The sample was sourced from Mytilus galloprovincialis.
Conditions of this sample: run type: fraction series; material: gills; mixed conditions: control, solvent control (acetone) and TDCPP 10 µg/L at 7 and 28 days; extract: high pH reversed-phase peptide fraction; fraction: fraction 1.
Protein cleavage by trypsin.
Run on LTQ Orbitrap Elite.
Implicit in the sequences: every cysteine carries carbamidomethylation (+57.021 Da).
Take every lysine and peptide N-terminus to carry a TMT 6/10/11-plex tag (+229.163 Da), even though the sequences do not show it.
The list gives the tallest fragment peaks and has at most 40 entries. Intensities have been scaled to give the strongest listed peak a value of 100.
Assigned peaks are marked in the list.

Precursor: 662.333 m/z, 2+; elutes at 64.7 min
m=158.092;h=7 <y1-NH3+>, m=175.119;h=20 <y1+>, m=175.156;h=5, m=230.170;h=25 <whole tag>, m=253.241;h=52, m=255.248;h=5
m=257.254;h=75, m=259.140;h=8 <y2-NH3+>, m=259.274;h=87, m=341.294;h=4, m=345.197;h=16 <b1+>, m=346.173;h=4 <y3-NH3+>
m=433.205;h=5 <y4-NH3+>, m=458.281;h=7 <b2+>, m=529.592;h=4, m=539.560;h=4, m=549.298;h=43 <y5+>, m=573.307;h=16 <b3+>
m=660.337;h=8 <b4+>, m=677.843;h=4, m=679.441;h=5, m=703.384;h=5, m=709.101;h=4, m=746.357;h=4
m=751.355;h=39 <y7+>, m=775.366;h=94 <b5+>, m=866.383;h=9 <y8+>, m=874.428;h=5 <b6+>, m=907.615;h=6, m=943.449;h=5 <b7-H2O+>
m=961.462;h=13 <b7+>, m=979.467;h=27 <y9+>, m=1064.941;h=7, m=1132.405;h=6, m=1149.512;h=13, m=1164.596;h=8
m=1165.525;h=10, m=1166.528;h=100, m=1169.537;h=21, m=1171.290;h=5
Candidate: DLDSDVSSTR [0.99]
Monoisotopic mass: 1322.6517 Da
Explained intensity: 45%
Bond coverage: 8 of 9
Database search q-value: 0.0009
Precursor neutral mass: 1322.651 Da
Order not shown by the fragments: S8-T9